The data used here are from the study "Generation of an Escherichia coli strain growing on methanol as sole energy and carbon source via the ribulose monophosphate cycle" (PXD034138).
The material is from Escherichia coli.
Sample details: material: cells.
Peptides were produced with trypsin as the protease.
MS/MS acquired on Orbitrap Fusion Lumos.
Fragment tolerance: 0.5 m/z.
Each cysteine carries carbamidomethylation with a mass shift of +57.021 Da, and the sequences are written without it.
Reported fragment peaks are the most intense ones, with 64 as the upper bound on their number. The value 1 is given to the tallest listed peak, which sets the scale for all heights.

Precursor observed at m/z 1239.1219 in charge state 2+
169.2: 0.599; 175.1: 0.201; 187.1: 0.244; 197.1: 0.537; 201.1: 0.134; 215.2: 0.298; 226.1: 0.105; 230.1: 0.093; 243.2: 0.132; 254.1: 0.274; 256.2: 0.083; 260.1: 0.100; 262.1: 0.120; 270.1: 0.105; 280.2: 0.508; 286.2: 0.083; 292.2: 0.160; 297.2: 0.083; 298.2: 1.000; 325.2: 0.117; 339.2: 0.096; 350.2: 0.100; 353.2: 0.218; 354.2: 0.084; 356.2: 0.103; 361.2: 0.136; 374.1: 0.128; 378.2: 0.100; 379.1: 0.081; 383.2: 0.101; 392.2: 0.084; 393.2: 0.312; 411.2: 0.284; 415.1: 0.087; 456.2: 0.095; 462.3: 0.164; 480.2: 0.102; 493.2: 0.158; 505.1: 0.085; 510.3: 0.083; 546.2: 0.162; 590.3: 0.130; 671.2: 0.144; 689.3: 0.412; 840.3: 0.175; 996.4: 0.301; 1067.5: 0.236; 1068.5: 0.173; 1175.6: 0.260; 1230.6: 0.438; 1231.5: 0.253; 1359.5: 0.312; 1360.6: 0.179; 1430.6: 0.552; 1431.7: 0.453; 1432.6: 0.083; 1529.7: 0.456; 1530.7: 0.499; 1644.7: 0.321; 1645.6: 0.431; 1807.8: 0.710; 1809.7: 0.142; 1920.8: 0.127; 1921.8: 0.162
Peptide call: MKPVTLYDVAEYAGVSYQTVSR - secure
Monoisotopic mass: 2476.2308 Da | Mass error: -0.6 ppm | Explained intensity: 45% | Source protein: Lactose operon repressor (lacI, P03023) | Residues: 1-22 | Protein's organism: Escherichia coli | Precursor neutral mass: 2476.229 Da | Residues the ladder does not order: M1-K2, P3-V4, G14-V15, S16-Y17
Labelled peaks:
1807.8: y16
1430.6: y13
1530.7: y14 M+1
1529.7: y14
1431.7: y13 M+1
1230.6: y11
1644.7: y15
1359.5: y12
996.4: y9
1231.5: y11 M+1
1067.5: y10
175.1: y1
1360.6: y12 M+1
840.3: y7
1068.5: y10 M+1
462.3: y4
1921.8: y17 M+1
671.2: y12-H2O(2+)
361.2: y3
243.2: b2-NH3
590.3: y5
1920.8: y17
262.1: y2
260.1: b2
339.2: b3-H2O
456.2: b4